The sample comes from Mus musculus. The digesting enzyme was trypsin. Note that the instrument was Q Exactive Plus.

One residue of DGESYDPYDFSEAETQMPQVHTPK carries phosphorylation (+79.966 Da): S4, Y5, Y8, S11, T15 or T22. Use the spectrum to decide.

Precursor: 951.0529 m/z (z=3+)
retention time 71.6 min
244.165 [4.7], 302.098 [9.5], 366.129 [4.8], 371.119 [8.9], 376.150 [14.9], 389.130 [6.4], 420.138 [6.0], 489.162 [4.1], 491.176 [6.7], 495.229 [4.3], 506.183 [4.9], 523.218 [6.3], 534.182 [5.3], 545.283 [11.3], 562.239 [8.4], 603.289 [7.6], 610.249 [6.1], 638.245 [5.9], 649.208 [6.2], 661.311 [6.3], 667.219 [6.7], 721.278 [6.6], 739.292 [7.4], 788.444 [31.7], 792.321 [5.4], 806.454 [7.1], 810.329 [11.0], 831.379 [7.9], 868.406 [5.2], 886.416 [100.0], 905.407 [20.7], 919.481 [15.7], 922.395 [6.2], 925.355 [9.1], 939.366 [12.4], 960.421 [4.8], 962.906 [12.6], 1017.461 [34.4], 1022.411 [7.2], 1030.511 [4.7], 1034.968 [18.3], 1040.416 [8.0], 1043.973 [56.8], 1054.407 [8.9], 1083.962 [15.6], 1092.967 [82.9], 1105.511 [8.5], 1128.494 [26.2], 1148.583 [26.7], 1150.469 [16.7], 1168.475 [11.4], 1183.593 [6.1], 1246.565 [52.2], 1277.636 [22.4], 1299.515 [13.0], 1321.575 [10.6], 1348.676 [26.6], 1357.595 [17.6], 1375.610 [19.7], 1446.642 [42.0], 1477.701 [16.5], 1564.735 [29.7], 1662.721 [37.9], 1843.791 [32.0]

The modification must be on T22, not on T15, to fit y4 at 562.239, y7 at 886.416 and y8 at 1017.461. On the basis of y7 at 886.416, y10 at 1246.565 and y12 at 1446.642, the site that fits is T22, not S11. The observation of y7 at 886.416, y10 at 1246.565 and y12 at 1446.642 is consistent with T22 and inconsistent with Y8. It sits on T22: DGESYDPYDFSEAETQMPQVHT[Phospho]PK.

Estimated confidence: 0.99
Interpreted peaks: 244.165: y2, 302.098: b3, 366.129: internal SYD, 371.119: b4-H2O, 376.150: internal YDP, 389.130: b4, 491.176: internal DPYD, 523.218: internal PYDF, 534.182: b5-H2O, 562.239: y4, 610.249: internal PYDFS, 649.208: b6-H2O, 661.311: y5, 667.219: b6, 739.292: internal PYDFSE, 788.444: y7-H3PO4, 868.406: y7-H2O, 886.416: y7, 919.481: y8-H3PO4, 962.906: y16 2+, 1017.461: y8, 1043.973: y18-H3PO4 2+, 1083.962: y18-H2O 2+, 1092.967: y18 2+, 1128.494: y9-NH3, 1148.583: y10-H3PO4, 1150.469: y19 2+, 1246.565: y10, 1277.636: y11-H3PO4, 1348.676: y12-H3PO4, 1357.595: y11-H2O, 1375.610: y11, 1446.642: y12, 1477.701: y13-H3PO4, 1564.735: y14-H3PO4, 1662.721: y14